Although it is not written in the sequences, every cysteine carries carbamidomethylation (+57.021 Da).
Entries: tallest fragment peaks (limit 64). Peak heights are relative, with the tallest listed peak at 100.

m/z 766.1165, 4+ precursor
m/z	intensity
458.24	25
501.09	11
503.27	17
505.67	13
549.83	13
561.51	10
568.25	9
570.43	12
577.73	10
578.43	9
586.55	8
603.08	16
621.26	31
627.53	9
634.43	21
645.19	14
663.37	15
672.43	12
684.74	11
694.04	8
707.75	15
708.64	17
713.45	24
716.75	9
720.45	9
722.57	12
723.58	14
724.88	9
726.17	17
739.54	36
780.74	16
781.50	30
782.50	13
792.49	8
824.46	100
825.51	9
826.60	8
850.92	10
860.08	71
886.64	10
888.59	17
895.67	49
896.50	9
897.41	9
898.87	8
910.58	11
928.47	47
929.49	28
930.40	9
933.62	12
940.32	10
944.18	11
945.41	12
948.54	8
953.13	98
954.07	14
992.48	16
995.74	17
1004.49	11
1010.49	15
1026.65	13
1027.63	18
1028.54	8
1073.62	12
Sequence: HYTVGSYDSFDAASDCIIEDKTVVLQK [99%]
PTMs: only the fixed ones
Chemical formula: C134H205N33O47S
Theoretical neutral mass: 3060.4386 Da
Precursor error: -0.6 ppm
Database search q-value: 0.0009
Order not shown by the fragments: H1-S6, Y7-S9, S14-I17, I18-K27
Peak annotations:
m/z 645.19: b_6+
m/z 672.43: b_12++
m/z 824.46: y_14++
m/z 860.08: y_15++
m/z 895.67: y_16++
m/z 945.41: b_17++
m/z 953.13: y_17++
m/z 1010.49: b_9+
m/z 1026.65: y_18++

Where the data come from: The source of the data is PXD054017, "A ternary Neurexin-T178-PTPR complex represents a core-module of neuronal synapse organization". The study's record names Mus musculus and Rattus norvegicus. Peptides were produced with trypsin as the protease. The peptide ions were fragmented by CID. The fragment scans are low resolution (about ±0.5 m/z).